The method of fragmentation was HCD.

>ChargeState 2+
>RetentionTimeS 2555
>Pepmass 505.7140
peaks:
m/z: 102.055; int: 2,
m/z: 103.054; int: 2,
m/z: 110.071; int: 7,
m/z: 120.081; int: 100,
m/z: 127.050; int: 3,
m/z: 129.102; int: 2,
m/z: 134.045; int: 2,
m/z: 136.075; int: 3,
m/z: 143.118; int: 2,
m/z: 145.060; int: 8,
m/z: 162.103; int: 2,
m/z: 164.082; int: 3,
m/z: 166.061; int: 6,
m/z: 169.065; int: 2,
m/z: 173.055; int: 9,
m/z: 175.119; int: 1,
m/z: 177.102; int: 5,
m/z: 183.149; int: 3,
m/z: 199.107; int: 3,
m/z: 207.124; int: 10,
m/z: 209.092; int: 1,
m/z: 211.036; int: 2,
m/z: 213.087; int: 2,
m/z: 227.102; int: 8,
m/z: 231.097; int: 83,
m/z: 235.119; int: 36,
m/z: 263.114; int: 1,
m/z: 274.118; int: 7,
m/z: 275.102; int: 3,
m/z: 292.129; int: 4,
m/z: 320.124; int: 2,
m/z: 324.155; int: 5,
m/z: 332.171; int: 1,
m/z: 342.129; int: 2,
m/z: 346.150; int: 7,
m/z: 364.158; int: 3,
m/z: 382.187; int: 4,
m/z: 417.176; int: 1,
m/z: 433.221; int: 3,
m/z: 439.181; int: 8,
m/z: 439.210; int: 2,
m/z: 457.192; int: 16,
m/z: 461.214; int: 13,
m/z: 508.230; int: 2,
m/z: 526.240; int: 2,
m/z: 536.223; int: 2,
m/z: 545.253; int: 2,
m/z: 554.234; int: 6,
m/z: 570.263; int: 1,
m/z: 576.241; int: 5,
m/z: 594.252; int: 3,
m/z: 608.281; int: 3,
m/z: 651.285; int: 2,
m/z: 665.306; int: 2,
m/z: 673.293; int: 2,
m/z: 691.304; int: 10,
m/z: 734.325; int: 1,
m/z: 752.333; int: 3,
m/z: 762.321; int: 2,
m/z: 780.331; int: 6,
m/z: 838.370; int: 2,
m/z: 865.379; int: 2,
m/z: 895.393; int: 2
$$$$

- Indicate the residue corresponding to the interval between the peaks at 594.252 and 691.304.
  Spacing 97.052 -> proline (P), residue mass 97.053.

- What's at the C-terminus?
  Aspartate [D].

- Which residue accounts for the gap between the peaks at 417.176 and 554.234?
  With a residue mass of 137.059, histidine (H) matches the gap of 137.058.

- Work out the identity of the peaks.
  [(134.05, "y1"), (231.10, "y2"), (457.19, "y4"), (594.25, "y5"), (691.30, "y6"), (838.37, "y7"), (895.39, "y8"), (173.06, "b2"), (320.12, "b3"), (417.18, "b4"), (554.23, "b5"), (651.29, "b6"), (780.33, "b7"), (213.09, "y2-H2O"), (342.13, "y3-H2O"), (439.18, "y4-H2O"), (576.24, "y5-H2O"), (673.29, "y6-H2O"), (536.22, "b5-H2O"), (762.32, "b7-H2O"), (145.06, "a2"), (292.13, "a3"), (526.24, "a5"), (752.33, "a7"), (199.11, "internal-PE-CO"), (207.12, "internal-PH-CO"), (209.09, "internal-PE-H2O"), (227.10, "internal-PE"), (235.12, "internal-PH"), (324.16, "internal-PEP"), (332.17, "internal-PHP"), (346.15, "internal-HPE-H2O"), (364.16, "internal-HPE"), (382.19, "internal-FPH"), (439.21, "internal-GFPH"), (461.21, "internal-PHPE"), (102.06, "immonium E"), (110.07, "immonium H"), (120.08, "immonium F")]

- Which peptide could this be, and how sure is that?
  N[Deamidated]GFPHPEPD
Probability correct: 0.99